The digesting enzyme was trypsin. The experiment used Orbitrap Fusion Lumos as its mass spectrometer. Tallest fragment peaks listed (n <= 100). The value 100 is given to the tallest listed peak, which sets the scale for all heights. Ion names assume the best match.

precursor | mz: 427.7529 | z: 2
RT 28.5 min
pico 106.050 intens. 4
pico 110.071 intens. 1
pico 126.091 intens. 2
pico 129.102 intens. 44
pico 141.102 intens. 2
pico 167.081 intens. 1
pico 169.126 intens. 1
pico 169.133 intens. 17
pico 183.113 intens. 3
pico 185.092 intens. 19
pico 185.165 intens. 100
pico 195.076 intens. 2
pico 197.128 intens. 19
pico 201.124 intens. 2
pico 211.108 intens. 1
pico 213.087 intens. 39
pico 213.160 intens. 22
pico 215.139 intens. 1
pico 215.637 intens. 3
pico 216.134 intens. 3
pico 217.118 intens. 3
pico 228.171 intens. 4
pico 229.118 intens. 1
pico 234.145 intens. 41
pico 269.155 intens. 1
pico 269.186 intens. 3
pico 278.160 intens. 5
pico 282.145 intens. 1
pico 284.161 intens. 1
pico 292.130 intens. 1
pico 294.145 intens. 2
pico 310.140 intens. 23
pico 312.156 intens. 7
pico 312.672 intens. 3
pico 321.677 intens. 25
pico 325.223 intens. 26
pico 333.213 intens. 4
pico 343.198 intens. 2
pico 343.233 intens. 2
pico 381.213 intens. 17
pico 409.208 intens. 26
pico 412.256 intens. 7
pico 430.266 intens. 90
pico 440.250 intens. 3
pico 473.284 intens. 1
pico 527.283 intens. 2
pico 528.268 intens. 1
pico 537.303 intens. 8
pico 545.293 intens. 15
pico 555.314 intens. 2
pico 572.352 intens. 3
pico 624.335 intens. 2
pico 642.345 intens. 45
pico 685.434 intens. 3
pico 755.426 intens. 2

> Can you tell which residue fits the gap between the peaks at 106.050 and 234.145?
The gap is 128.095, which matches lysine (K), residue mass 128.095.

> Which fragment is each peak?
185.17 a2, 430.27 y4, 642.35 y6, 234.15 y2, 213.09 internal-PD, 325.22 internal-PVK, 409.21 internal-PDPV, 321.68 y6^2+, 310.14 internal-PDP, 213.16 b2, 185.09 internal-PD-CO, 197.13 internal-PV, 169.13 internal-PV-CO, 545.29 y5, 537.30 internal-PDPVK, 312.16 internal-DPV, 412.26 y4-H2O, 333.21 y3, 228.17 internal-VK, 106.05 y1, 217.12 y2-NH3, 215.64 y4^2+, 440.25 internal-DPVK, 216.13 y2-H2O, 312.67 y6-H2O^2+, 755.43 y7, 624.34 y6-H2O, 527.28 y5-H2O, 528.27 y5-NH3

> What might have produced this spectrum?
VLPDPVKS
Confidence in the match: 99%

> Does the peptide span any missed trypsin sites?
The sequence shows 1: after K7.

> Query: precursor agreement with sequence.
The error is +0.4 ppm, given a calculated m/z of 427.7527.

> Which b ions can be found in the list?
b2.